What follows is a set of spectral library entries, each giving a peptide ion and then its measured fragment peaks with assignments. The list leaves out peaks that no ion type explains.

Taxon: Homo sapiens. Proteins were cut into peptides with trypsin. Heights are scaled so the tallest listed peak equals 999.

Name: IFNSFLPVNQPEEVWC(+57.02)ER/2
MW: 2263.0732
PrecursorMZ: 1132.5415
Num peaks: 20
375.201 343 b3
462.231 472 b4
464.196 183 y3
591.287 227 b5-H2O
592.274 195 b5-NH3
609.301 511 b5
650.270 416 y4
694.387 195 a6
705.365 607 b6-NH3
722.384 999 b6
749.342 254 y5
763.338 181 y12-NH3²⁺
878.377 171 y6
1002.461 254 y16²⁺
1104.475 205 y8
1123.536 340 prec-H2O²⁺
1160.614 263 b10
1232.540 316 y9
1542.687 996 y12
1614.789 176 b14
P(correct): 0.99

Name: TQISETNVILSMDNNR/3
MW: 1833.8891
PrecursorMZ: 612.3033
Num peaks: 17
343.196 154 b3
403.203 121 y3
413.200 43 b4-NH3
425.201 48 y7²⁺
518.236 272 y4
541.260 100 b5-H2O
642.306 82 b6-H2O
649.274 261 y5
736.303 999 y6
756.348 78 b7-H2O
757.333 129 b7-NH3
774.362 103 b7
849.392 926 y7
855.421 194 b8-H2O
873.428 390 b8
962.470 150 y8
986.511 58 b9
P(correct): 0.99

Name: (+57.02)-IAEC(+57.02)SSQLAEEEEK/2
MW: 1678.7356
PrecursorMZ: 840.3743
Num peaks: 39
214.153 123 a2
242.149 308 b2
371.192 891 b3
387.189 151 y3-H2O
405.195 268 y3
503.226 73 a4
516.231 65 y4-H2O
531.221 343 b4
534.240 525 y4
590.258 48 a5
600.244 74 b5-H2O
618.250 176 b5
645.275 108 y5-H2O
663.284 779 y5
687.277 94 b6-H2O
705.285 82 b6
719.803 208 y12²⁺
734.319 784 y6
815.343 221 b7-H2O
829.381 58 y7-H2O
831.368 60 prec-H2O²⁺
831.872 161 prec-NH3²⁺
833.345 343 b7
847.405 406 y7
946.430 471 b8
958.421 44 y8-NH3
975.469 76 y8
1017.463 99 b9
1018.470 112 b9 iso1
1062.496 394 y9
1131.533 43 y10-H2O
1146.514 128 b10
1149.533 706 y10
1275.542 64 b11
1309.564 759 y11
1404.605 59 b12
1421.592 89 y12-NH3
1438.606 999 y12
1509.637 303 y13
P(correct): 0.90